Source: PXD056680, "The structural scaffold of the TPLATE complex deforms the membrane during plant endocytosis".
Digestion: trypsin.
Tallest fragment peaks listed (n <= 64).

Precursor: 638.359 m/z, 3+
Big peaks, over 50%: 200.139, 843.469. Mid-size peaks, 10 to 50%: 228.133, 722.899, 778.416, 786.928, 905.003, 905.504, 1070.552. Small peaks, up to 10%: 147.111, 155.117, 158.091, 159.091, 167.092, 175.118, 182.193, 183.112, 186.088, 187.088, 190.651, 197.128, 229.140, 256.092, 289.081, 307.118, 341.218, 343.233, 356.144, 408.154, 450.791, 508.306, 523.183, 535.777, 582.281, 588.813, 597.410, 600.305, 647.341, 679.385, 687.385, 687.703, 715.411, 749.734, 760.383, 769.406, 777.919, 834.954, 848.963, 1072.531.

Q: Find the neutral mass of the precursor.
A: Applying (m/z − 1.00728) × 3 yields 1912.055 Da.

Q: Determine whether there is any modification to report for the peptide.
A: Negative.

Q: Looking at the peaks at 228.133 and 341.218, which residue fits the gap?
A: The match is leucine or isoleucine (L/I): gap 113.085, residue mass 113.084.

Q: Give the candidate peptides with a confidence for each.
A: NILQSNVEDRFPVLLR (secure)

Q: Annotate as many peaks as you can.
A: 158.09 y_1-17, 175.12 y_1, 197.13 internal PV, 200.14 a_2, 228.13 b_2, 341.22 b_3, 450.79 y_7^2, 508.31 y_8^2, 597.41 y_5, 679.39 y_11^2, 722.90 y_12^2, 777.92 y_13-18^2, 778.42 y_13-17^2, 786.93 y_13^2, 834.95 y_14-17^2, 843.47 y_14^2

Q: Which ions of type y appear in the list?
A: y1, y5, y7, y8, y11, y12, y13 and y14.

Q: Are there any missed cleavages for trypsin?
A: After R10; 1 in total.

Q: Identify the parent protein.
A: (thale cress) hypothetical protein (AT9943_LOCUS17649, A0A7G2F699), residues 3841 to 3856 (shared; other genes: 6).

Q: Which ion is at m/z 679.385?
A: The signal at m/z 679.385 is annotated y_11^2: the last 11 residues (NVEDRFPVLLR), charge 2+.